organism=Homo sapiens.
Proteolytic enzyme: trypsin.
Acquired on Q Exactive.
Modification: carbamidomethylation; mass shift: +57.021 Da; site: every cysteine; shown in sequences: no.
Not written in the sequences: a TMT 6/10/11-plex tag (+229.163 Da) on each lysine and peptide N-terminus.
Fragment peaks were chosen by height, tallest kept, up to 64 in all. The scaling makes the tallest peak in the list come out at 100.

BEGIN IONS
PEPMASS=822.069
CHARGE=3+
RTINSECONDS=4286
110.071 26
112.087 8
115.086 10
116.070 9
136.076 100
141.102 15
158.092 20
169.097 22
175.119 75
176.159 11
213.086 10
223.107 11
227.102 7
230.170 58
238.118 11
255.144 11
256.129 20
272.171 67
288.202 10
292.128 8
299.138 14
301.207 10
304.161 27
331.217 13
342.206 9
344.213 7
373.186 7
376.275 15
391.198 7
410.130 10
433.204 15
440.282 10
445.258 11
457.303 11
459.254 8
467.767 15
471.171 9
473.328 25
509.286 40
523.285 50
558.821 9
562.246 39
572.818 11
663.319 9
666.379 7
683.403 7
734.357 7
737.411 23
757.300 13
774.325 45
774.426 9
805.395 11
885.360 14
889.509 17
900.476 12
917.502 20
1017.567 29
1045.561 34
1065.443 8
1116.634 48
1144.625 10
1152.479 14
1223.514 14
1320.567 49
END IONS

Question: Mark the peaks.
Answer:
175.119 y1
304.161 y2
433.204 y3
562.246 y4
774.325 y6
1065.443 y8
1152.479 y9
1223.514 y10
1320.567 y11
301.207 b1
457.303 b2
683.403 b4
342.206 b4^2
917.502 b6
459.254 b6^2
1045.561 b7
523.285 b7^2
1144.625 b8
572.818 b8^2
158.092 y1-NH3
757.300 y6-NH3
885.360 y7-NH3
440.282 b2-NH3
666.379 b4-NH3
737.411 b5-NH3
900.476 b6-NH3
889.509 a6
1017.567 a7
1116.634 a8
141.102 int. PA-CO
169.097 int. PA
213.086 int. PD
227.102 int. PE
238.118 int. PAS-H2O
256.129 int. PAS
292.128 int. YQ
391.198 int. YQV
471.171 int. PDEE
112.087 immonium R-NH3
136.076 immonium Y
230.170 intact tag

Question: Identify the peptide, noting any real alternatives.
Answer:
- ARPEAYQVPASYQPDEEER [firm, 99%]

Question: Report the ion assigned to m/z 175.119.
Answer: It is y1 at m/z 175.119: the last residue (R), charge 1+.

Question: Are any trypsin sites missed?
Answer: No missed cleavages.

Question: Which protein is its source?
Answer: RanBP-type and C3HC4-type zinc finger-containing protein 1 (RBCK1, Q9BYM8), residues 219 to 237.

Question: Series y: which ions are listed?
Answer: y1, y2, y3, y4, y6, y8, y9, y10 and y11.